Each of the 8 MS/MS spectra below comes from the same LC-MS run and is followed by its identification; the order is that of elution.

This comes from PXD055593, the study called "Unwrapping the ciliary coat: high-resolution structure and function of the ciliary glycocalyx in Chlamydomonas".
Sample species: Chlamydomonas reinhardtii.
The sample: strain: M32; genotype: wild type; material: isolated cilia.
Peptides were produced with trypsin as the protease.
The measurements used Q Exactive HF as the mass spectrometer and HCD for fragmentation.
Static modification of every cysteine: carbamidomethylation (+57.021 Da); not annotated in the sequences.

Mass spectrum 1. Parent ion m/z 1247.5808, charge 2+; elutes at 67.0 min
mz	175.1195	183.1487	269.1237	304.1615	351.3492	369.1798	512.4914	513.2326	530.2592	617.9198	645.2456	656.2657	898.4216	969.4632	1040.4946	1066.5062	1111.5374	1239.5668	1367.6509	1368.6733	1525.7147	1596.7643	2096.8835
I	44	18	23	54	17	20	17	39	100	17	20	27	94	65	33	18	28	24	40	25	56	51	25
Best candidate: LPGGGGAGSDEAGTGAGAAAAPAAEPEER
Match confidence: highly likely, 90%
Bonds covered: 9 of 28
Protein: Lebercilin domain-containing protein (CHLRE_14g612750v5, A0A2K3CXC7)
Neutral mass: 2493.147 Da
Identified fragments: 530.2592 = y4 | 898.4216 = y8 | 969.4632 = y9 | 1525.7147 = b20 | 304.1615 = y2 | 1596.7643 = y18 | 175.1195 = y1 | 1367.6509 = y15 | 513.2326 = y4-NH3 | 1040.4946 = y10 | 1111.5374 = y11 | 269.1237 = int. PGGG | 369.1798 = int. PAAE | 183.1487 = a2

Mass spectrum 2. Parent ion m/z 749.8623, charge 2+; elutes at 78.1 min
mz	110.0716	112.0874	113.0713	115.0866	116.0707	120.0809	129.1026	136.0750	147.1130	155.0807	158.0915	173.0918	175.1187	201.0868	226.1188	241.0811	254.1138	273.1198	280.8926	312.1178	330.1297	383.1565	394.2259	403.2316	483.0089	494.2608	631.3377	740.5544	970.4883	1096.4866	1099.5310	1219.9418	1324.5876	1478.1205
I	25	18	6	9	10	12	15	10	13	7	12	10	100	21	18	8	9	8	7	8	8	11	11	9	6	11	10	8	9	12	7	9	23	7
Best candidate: [-17.0265]-QAAEEAERVELDR
Match confidence: almost certain, 99%
Bonds covered: 7 of 12
Protein: Trichohyalin-plectin-homology domain-containing protein (CHLRE_02g078550v5, A0A2K3E0E3)
Neutral mass: 1497.710 Da
Identified fragments: 175.1187 = y1 | 1324.5876 = b12 | 201.0868 = int. AE | 112.0874 = immonium R-NH3 | 226.1188 = a3 | 1096.4866 = b10 | 158.0915 = y1-NH3 | 394.2259 = y6++ | 383.1565 = b4 | 494.2608 = y8++ | 173.0918 = int. AE-CO | 631.3377 = y5 | 254.1138 = b3 | 970.4883 = y8-NH3 | 403.2316 = y3 | 330.1297 = int. AEE | 273.1198 = y2-NH3 | 312.1178 = int. AEE-H2O | 155.0807 = a2 | 1099.5310 = y9-NH3

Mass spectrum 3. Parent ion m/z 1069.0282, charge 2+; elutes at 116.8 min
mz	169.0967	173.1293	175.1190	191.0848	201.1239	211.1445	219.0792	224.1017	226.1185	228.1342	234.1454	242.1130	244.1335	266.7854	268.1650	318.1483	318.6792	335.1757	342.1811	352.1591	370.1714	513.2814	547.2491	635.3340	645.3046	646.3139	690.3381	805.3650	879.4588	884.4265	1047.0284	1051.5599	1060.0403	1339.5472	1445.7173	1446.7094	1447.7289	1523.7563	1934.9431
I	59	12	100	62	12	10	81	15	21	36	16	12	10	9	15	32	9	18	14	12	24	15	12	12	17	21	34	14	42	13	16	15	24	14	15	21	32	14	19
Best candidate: SMVQPAPGSGAFQPFTSNVSK
Match confidence: highly likely, 90%
Bonds covered: 6 of 20
Neutral mass: 2136.042 Da
Identified fragments: 219.0792 = b2 | 191.0848 = a2 | 879.4588 = y8 | 318.1483 = b3 | 370.1714 = int. PGSGA | 226.1185 = int. APG | 234.1454 = y2 | 224.1017 = int. PGS-H2O | 1523.7563 = y15 | 635.3340 = y6 | 242.1130 = int. PGS | 547.2491 = int. PFTSN

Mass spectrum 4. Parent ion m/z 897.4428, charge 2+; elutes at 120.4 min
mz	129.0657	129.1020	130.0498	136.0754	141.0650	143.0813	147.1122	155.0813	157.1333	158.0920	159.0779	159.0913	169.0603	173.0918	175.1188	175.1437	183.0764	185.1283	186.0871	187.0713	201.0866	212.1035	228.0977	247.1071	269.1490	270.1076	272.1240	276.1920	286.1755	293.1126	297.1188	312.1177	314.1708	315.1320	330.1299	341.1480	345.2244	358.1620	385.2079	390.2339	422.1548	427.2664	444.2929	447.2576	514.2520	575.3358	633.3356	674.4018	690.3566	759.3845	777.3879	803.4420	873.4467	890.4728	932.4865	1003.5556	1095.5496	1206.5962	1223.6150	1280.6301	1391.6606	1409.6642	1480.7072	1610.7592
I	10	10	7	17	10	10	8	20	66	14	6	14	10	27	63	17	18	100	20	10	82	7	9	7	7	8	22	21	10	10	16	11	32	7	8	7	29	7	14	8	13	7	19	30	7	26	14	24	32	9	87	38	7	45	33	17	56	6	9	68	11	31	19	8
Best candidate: LAEAEGQYEEVMVGLR
Match confidence: almost certain, 99%
Bonds covered: 13 of 15
Protein: AAA+ ATPase domain-containing protein (CHLRE_16g685450v5, A0A2K3CUR8)
Neutral mass: 1792.871 Da
Identified fragments: 185.1283 = b2 | 201.0866 = int. AE | 1280.6301 = y11 | 157.1333 = a2 | 175.1188 = y1 | 1095.5496 = y9 | 803.4420 = y7 | 932.4865 = y8 | 314.1708 = b3 | 1409.6642 = y12 | 345.2244 = y3 | 173.0918 = int. AE-CO | 575.3358 = y5 | 674.4018 = y6 | 272.1240 = int. AEA | 186.0871 = int. GQ | 1480.7072 = y13 | 444.2929 = y4 | 183.0764 = int. AE-H2O | 136.0754 = immonium Y | 297.1188 = int. EGQ-H2O | 158.0920 = y1-NH3 | 385.2079 = b4 | 422.1548 = int. YEE | 312.1177 = int. EAE-H2O | 1391.6606 = y12-H2O | 293.1126 = int. YE | 187.0713 = int. EG | 286.1755 = a3 | 169.0603 = int. EG-H2O | 1223.6150 = y10 | 330.1299 = int. EAE | 427.2664 = y4-NH3 | 358.1620 = int. EEV | 514.2520 = b5 | 315.1320 = int. EGQ | 159.0779 = int. EG-CO

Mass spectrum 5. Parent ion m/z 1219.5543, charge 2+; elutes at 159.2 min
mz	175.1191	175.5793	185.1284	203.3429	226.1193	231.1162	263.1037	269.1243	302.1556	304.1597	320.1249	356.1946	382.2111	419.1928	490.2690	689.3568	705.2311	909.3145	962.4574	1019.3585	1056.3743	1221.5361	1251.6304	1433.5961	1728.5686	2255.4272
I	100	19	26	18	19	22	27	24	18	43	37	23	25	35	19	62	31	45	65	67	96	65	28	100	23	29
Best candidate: VGFDVMGIWPDGSDGTDVNSVDR
Match confidence: highly likely, 90%
Bonds covered: 5 of 22
Protein: EML-like second beta-propeller domain-containing protein (CHLRE_06g303400v5, A0A2K3DR49)
Neutral mass: 2437.094 Da
Identified fragments: 175.1191 = y1 | 1221.5361 = y12 | 962.4574 = y9 | 689.3568 = y6 | 320.1249 = int. GFD | 419.1928 = b4 | 263.1037 = int. FD | 231.1162 = int. VM | 302.1556 = int. MGI

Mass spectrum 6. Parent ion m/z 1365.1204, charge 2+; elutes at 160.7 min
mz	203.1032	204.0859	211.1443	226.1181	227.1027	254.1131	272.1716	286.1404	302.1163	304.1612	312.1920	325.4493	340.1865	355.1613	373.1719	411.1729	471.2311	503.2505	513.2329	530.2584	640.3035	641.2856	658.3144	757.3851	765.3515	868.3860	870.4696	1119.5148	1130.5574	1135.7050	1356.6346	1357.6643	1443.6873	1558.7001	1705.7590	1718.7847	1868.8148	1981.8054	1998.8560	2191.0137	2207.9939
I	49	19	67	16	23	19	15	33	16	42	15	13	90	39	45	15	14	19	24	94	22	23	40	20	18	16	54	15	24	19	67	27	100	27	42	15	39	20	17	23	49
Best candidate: TTTSMPLEYFDSPEMELVQPEER
Match confidence: almost certain, 99%
Bonds covered: 13 of 22
Protein: Dynein axonemal heavy chain 7 (CHLRE_05g244250v5, A0A2K3DSC5)
Neutral mass: 2728.226 Da
Identified fragments: 1443.6873 = y12 | 530.2584 = y4 | 340.1865 = int. PLE | 1356.6346 = y11 | 211.1443 = int. PL | 870.4696 = y7 | 203.1032 = b2 | 2207.9939 = y18 | 373.1719 = b4-H2O | 304.1612 = y2 | 1705.7590 = y14 | 658.3144 = y5 | 355.1613 = int. QPE | 1868.8148 = y15 | 286.1404 = b3-H2O | 1558.7001 = y13 | 513.2329 = y4-NH3 | 1130.5574 = y9 | 2191.0137 = y18-NH3 | 641.2856 = y5-NH3 | 227.1027 = int. PE | 640.3035 = y5-H2O | 757.3851 = y6 | 503.2505 = int. PLEY | 226.1181 = int. QP

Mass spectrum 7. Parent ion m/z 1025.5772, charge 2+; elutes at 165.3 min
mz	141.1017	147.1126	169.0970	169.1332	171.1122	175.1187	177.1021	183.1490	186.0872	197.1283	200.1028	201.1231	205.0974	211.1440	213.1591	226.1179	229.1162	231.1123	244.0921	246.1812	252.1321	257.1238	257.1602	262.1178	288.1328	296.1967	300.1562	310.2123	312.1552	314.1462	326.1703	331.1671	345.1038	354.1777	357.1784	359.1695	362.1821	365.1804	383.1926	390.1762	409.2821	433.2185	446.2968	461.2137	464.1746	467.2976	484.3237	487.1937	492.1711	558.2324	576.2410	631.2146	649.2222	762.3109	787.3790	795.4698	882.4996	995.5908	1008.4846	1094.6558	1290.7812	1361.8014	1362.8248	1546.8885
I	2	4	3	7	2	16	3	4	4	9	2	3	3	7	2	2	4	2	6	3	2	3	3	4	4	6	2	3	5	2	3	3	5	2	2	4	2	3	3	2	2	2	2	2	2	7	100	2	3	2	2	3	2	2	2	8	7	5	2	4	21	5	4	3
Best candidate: LDAGFGGAAPVVLSPVDPLVR
Match confidence: almost certain, 99%
Bonds covered: 12 of 20
Protein: Uncharacterized protein (CHLRE_07g350350v5, A8IU61)
Neutral mass: 2049.140 Da
Identified fragments: 484.3237 = y4 | 1290.7812 = y12 | 175.1187 = y1 | 197.1283 = int. PV | 795.4698 = y7 | 467.2976 = y4-NH3 | 882.4996 = y8 | 169.1332 = int. PV-CO | 211.1440 = int. PL | 244.0921 = int. DAG | 296.1967 = int. PVV | 995.5908 = y9 | 312.1552 = int. PVD | 1361.8014 = y13 | 262.1178 = int. GFG | 1094.6558 = y10 | 229.1162 = b2 | 186.0872 = int. GGA | 183.1490 = int. PL-CO | 257.1602 = y2-NH3 | 310.2123 = int. PLV | 1546.8885 = y16 | 326.1703 = int. DPL | 205.0974 = int. GF | 177.1021 = int. GF-CO | 169.0970 = int. AP | 201.1231 = a2 | 257.1238 = int. GGAA | 141.1017 = int. AP-CO | 409.2821 = int. PVVL | 357.1784 = b4 | 213.1591 = int. VL | 300.1562 = b3 | 200.1028 = int. GAA

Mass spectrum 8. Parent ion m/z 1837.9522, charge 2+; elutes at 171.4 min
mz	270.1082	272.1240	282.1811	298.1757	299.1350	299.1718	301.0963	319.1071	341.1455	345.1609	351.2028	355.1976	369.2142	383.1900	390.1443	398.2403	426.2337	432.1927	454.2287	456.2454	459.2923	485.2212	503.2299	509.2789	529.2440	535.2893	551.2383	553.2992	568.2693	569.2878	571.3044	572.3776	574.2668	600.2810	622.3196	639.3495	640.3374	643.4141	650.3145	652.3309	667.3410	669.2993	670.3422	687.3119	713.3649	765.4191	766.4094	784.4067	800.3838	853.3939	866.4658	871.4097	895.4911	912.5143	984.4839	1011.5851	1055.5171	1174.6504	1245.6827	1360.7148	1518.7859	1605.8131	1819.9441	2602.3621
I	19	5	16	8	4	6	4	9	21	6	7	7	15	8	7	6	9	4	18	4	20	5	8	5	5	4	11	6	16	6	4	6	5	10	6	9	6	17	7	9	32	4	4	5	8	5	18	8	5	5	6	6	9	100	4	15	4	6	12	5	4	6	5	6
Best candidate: TTSPIASCALAPDGLSVTITLSSADAYVPGDAINVVK
Match confidence: highly likely, 90%
Bonds covered: 13 of 36
Neutral mass: 3673.890 Da
Identified fragments: 912.5143 = y9 | 341.1455 = int. APDG | 459.2923 = y4 | 270.1082 = int. PDG | 454.2287 = int. PGDAI | 643.4141 = y6 | 282.1811 = int. PIA | 568.2693 = int. PGDAIN | 1011.5851 = y10 | 369.2142 = int. SPIA | 1245.6827 = y12 | 600.2810 = int. PIASCA | 895.4911 = y9-NH3 | 319.1071 = int. ASC | 383.1900 = int. PDGL | 298.1757 = int. SPI | 390.1443 = int. ASCA | 398.2403 = int. AINV | 1174.6504 = y11 | 299.1718 = int. AIN | 572.3776 = y5 | 1605.8131 = y16 | 2602.3621 = y26 | 553.2992 = b6-H2O | 345.1609 = int. CAL | 1819.9441 = y18 | 272.1240 = b3-H2O | 529.2440 = int. PIASC | 1360.7148 = y13 | 571.3044 = b6 | 432.1927 = int. IASC | 301.0963 = int. ASC-H2O | 1518.7859 = y15 | 1055.5171 = b11-H2O | 984.4839 = b10-H2O